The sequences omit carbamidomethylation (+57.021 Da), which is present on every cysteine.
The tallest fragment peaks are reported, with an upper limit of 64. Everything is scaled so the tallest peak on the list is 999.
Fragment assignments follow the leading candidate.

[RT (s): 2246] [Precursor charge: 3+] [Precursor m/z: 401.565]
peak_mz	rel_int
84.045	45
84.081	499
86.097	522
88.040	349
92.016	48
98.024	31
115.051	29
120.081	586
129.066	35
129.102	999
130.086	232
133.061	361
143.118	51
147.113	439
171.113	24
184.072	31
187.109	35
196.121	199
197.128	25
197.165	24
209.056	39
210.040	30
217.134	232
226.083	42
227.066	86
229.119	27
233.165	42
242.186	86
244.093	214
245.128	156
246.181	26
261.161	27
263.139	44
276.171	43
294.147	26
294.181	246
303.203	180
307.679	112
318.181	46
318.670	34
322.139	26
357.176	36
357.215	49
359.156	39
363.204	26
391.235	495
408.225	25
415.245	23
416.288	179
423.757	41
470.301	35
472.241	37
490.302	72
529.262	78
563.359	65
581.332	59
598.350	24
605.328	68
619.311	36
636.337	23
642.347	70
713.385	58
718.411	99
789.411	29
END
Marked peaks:
- 84.045: imm. Q-NH3
- 84.081: imm. K-NH3
- 86.097: imm. L/I
- 88.040: a1+
- 120.081: imm. F
- 129.102: y1-H2O+
- 130.086: y1-NH3+
- 147.113: y1+
- 196.121: y3++
- 197.128: int. VP
- 217.134: int. PF-CO
- 226.083: b2-H2O+
- 227.066: b2-NH3+
- 229.119: int. ID
- 242.186: int. LK
- 244.093: b2+
- 245.128: int. PF
- 276.171: y2-H2O+
- 294.181: y2+
- 357.176: b3+
- 357.215: int. KID
- 391.235: y3+
- 415.245: y7-NH3++
- 423.757: y7++
- 470.301: int. LKID
- 490.302: y4+
- 581.332: b5-NH3+
- 598.350: b5+
- 605.328: y5+
- 713.385: b6+
- 718.411: y6+
Rank 1: DQLKIDVPFK (99%)
Modifications: none
Elemental formula: C56H91N13O16
Calculated monoisotopic mass: 1201.6707 Da
Explained intensity: 76%

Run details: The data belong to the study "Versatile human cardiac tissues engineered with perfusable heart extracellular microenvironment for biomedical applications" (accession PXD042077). Taxon: Sus scrofa domesticus. Sample details: material: decellularized heart extracellular matrix hydrogel. Proteins were proteolysed with trypsin. Recorded with HCD fragmentation (instrument: Q Exactive HF).